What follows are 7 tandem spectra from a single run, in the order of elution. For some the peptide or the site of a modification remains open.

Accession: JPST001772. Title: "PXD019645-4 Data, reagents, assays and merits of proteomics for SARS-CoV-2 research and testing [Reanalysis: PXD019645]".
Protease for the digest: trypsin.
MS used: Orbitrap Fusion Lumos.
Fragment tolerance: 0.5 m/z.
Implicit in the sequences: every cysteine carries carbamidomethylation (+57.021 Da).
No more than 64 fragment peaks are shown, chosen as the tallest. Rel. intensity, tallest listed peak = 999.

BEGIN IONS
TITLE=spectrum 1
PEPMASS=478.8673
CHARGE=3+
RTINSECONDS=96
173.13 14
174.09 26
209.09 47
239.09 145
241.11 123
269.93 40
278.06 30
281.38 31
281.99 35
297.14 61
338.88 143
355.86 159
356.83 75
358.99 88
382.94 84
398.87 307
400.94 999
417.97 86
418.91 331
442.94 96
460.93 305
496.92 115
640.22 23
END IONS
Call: no reliable match
Measured neutral mass: 1433.580 Da

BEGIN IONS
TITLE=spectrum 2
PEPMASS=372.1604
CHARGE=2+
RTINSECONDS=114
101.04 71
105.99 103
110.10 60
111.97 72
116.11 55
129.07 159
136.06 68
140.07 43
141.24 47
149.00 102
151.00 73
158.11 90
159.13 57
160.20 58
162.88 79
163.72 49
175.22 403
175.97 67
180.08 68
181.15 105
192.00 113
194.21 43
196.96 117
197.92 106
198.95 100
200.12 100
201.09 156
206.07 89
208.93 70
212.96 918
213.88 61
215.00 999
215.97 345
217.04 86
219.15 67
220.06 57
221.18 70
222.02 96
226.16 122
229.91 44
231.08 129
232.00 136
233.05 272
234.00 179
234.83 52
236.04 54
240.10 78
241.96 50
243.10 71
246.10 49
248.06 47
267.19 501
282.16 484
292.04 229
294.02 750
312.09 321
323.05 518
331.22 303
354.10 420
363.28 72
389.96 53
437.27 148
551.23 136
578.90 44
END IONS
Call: not identified
Measured neutral mass: 742.306 Da

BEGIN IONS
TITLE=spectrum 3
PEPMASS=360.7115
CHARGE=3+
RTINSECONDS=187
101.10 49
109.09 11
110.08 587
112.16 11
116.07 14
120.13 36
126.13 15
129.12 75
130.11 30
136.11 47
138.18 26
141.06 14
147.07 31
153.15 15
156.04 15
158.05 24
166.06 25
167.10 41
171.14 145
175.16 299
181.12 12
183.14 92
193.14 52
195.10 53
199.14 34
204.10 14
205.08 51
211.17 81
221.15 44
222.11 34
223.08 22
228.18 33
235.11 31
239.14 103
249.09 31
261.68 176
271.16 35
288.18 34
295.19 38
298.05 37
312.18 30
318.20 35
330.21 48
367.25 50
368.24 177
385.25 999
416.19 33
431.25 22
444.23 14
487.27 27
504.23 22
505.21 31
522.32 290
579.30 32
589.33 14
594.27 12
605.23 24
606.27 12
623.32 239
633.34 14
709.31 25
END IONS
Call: unassigned
Measured neutral mass: 1079.113 Da

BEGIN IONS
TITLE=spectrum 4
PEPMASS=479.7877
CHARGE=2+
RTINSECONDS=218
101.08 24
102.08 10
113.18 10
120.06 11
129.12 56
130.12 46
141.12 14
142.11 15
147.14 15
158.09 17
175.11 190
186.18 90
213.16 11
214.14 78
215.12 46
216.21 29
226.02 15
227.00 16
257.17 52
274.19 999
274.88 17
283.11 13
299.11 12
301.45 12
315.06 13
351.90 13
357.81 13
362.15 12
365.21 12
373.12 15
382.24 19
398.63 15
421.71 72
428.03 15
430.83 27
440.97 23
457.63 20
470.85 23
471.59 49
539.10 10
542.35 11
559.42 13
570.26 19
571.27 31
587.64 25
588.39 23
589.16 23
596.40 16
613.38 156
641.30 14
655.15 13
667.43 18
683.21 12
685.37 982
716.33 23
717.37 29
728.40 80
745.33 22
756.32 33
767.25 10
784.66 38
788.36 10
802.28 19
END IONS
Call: no reliable match
Measured neutral mass: 957.561 Da

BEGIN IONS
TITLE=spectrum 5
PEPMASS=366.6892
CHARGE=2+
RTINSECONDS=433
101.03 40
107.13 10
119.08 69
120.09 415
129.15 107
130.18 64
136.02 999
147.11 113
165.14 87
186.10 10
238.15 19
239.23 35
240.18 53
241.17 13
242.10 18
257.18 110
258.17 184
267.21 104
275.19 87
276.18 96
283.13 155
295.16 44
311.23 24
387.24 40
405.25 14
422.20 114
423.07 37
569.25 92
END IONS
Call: unidentified
Measured neutral mass: 731.364 Da

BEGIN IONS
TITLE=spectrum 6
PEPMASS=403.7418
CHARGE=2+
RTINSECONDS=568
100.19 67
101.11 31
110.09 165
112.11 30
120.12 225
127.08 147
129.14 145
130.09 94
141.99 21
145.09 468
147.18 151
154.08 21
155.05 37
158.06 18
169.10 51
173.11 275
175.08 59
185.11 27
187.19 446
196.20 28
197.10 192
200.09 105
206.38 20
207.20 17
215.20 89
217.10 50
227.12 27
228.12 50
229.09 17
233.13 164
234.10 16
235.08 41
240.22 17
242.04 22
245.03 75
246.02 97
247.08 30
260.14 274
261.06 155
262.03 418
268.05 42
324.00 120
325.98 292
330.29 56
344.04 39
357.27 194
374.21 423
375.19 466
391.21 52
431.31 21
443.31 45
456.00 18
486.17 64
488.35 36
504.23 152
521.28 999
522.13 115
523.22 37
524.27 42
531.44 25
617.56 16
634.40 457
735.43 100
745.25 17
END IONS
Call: ATIFNLK
Reliability: 98%
Measured neutral mass: 805.469 Da
Identified fragments: {"147.18": "y1", "260.14": "y2", "374.21": "y3", "521.28": "y4", "634.40": "y5", "735.43": "y6", "173.11": "b2", "129.14": "y1-H2O", "357.27": "y3-NH3", "504.23": "y4-NH3", "155.05": "b2-H2O", "145.09": "a2", "120.12": "imm. F", "522.13": "y4 iso1"}

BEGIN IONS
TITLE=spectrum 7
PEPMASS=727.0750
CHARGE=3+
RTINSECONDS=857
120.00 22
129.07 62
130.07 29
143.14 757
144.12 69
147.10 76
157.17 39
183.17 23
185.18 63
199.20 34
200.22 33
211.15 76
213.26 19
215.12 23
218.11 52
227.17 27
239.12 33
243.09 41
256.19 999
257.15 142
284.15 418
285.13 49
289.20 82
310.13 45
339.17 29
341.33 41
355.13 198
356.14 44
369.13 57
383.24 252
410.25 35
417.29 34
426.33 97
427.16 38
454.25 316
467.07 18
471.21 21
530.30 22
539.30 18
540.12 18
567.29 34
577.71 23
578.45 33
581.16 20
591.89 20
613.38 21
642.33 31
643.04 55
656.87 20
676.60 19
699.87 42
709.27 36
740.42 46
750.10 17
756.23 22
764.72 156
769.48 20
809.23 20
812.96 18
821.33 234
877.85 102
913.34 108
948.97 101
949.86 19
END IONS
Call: LVAVETNLVSLNDFPIGHLK
Reliability: 75%
Not ruled out: something else (confidence 25%)
Measured neutral mass: 2178.203 Da
Identified fragments: {"147.10": "y1", "454.25": "y4", "567.29": "y5", "948.97": "y17(2+)", "284.15": "b3", "383.24": "b4", "613.38": "b6", "129.07": "y1-H2O", "709.27": "b7-H2O", "185.18": "a2", "256.19": "a3", "355.13": "a4 or b7-H2O(2+)", "120.00": "imm. F"}